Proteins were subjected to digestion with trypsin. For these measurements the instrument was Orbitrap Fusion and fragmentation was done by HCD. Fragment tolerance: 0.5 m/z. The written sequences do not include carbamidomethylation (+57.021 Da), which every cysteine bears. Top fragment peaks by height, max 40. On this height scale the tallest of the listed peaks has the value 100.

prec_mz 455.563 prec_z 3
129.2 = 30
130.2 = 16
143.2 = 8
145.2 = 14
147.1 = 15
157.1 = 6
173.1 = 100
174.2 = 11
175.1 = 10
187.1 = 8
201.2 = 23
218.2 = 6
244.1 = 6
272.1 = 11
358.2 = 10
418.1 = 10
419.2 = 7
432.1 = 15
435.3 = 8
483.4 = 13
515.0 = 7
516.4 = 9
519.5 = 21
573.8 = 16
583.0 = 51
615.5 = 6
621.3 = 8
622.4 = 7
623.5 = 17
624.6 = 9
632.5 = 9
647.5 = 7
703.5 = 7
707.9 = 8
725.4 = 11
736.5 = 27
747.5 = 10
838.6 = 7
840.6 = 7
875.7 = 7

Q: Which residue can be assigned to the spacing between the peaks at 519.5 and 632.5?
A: The step is 113.0; leucine or isoleucine (L/I) has residue mass 113.1 and matches it.

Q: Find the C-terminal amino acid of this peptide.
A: Lysine (K)

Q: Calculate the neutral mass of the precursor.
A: By the relation M = (m/z − 1.00728) × 3, M is 1363.667 Da.

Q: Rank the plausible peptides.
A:
* SLCEKDLAETAK, very strong

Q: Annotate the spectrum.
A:
m/z 129.2: y1-18
m/z 147.1: y1
m/z 173.1: a2
m/z 201.2: b2
m/z 218.2: y2
m/z 358.2: b6-18(2+)
m/z 515.0: b9-18(2+)
m/z 519.5: y5
m/z 583.0: y10(2+)
m/z 632.5: y6
m/z 747.5: y7
m/z 875.7: y8